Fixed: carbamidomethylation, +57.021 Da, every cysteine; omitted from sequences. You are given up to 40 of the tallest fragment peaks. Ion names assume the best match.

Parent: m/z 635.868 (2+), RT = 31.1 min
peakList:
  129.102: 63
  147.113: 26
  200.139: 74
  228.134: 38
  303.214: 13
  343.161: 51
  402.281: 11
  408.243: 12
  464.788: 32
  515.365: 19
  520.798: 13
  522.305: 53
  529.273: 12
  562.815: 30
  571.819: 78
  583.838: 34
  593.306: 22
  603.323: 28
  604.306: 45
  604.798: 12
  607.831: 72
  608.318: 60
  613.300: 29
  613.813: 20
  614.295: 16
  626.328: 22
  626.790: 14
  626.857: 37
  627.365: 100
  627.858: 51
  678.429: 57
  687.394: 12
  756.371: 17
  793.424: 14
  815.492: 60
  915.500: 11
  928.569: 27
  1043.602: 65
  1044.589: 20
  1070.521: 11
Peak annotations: 147.113 = y1 +K, 303.214 = y2 +R, 402.281 = y3 +V, 515.365 = y4 +I, 678.429 = y5 +Y, 815.492 = y6 +H, 408.243 = y6^2, 928.569 = y7 +L, 464.788 = y7^2, 1043.602 = y8 +D, 522.305 = y8^2, 228.134 = b2 +NI, 343.161 = b3 +D, 593.306 = b5 +LH, 756.371 = b6 +Y, 562.815 = b9^2 +IVR, 129.102 = y1-H2O, 200.139 = a2, 626.857 = prec-H2O^2, 627.365 = prec-NH3^2
Sequence: NIDLHYIVRK
Certainty: almost certain, 99%
Modifications: none; Monoisotopic mass: 1269.7194 Da

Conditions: Experimental condition: run type: standard. The technique used to fragment the peptides was HCD. Material: synthetic peptides.